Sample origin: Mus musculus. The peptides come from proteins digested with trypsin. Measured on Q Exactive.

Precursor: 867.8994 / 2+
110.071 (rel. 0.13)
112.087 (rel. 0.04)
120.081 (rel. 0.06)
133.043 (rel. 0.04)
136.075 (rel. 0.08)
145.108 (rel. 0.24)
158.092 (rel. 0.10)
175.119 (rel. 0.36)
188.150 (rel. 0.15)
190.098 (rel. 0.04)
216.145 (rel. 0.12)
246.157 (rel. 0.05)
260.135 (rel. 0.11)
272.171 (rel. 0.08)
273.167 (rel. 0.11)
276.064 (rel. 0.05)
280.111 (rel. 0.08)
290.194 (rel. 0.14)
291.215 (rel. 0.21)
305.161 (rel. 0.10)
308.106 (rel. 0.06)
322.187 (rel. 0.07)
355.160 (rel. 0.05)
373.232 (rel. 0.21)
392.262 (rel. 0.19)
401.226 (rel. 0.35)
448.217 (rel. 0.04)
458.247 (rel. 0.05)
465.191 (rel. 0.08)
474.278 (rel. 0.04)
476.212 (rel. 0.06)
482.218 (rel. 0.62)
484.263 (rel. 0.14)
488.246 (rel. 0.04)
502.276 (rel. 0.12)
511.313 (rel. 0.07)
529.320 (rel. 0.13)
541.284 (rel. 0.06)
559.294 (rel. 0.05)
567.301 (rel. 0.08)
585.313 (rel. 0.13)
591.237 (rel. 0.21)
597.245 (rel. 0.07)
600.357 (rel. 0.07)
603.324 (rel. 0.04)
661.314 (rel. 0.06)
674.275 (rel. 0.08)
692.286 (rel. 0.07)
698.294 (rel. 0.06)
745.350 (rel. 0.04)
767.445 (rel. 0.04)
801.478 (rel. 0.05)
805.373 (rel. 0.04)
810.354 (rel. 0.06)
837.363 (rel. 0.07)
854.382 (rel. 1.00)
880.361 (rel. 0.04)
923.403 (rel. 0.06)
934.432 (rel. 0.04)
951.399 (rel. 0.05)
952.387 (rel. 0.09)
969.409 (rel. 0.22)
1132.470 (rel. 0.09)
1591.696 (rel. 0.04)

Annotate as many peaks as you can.
175.119,y1
322.187,y2
482.218,y3
597.245,y4
698.294,y5
854.382,y7
969.409,y8
1132.470,y9
216.145,b1
273.167,b2
401.226,b3
502.276,b4
603.324,b5
158.092,y1-NH3
305.161,y2-NH3
465.191,y3-NH3
837.363,y7-NH3
951.399,y8-H2O
952.387,y8-NH3
484.263,b4-H2O
585.313,b5-H2O
188.150,a1
373.232,a3
474.278,a4
276.064,internal DC[Carbamidomethyl]
280.111,internal C[Carbamidomethyl]F-CO
308.106,internal C[Carbamidomethyl]F
112.087,imm R-NH3
120.081,imm F
133.043,imm C(cam)
136.075,imm Y
145.108,tag ion

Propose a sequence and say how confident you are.
[iTRAQ4plex]-AGQTTYN[Deamidated]GVTDC[Carbamidomethyl]FR [confident]

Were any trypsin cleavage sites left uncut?
None were missed.